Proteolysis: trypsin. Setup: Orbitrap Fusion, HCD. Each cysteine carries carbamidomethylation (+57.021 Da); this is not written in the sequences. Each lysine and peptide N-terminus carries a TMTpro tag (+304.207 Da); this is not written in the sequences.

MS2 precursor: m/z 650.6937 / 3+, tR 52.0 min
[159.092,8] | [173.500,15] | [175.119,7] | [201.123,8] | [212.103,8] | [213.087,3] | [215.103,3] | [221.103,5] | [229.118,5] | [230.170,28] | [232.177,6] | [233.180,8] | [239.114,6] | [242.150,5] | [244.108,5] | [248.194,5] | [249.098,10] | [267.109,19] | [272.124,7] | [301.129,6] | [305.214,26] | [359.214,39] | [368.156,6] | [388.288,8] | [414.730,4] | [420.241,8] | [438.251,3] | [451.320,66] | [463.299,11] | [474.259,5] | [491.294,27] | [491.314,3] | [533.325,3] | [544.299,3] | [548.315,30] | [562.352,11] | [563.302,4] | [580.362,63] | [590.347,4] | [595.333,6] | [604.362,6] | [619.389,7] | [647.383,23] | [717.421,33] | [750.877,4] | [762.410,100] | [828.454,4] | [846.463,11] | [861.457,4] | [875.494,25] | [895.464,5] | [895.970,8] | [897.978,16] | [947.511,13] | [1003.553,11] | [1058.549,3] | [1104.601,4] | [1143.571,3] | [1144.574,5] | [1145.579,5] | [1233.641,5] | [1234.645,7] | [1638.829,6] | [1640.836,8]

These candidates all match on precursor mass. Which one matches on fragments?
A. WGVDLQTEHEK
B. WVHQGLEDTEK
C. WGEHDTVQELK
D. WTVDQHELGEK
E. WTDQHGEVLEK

Option: A; peptide: WGVDLQTEHEK.

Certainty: 0.99
Assigned peaks: y1+ +K 451.320; y2+ +E 580.362; y3+ +H 717.421; y3++ 359.214; y4+ +E 846.463; y5+ +T 947.511; y5++ 474.259; b1+ +W 491.294; b2+ +G 548.315; b3+ +V 647.383; b4+ +D 762.410; b5+ +L 875.494; b6+ +Q 1003.553; b7+ +T 1104.601; b8+ +E 1233.641; y2-H2O+ 562.352; y4-H2O+ 828.454; y4-H2O++ 414.730; y6-NH3+ 1058.549; a1+ 463.299; a3+ 619.389; internal DL-CO 201.123; internal VD 215.103; internal DL 229.118; internal EH-CO 239.114; internal LQ 242.150; internal EH-H2O 249.098; internal EH 267.109; internal GVD 272.124; internal TEH 368.156; imm. W 159.092; tag ion 305.214; b8+ isotope 1234.645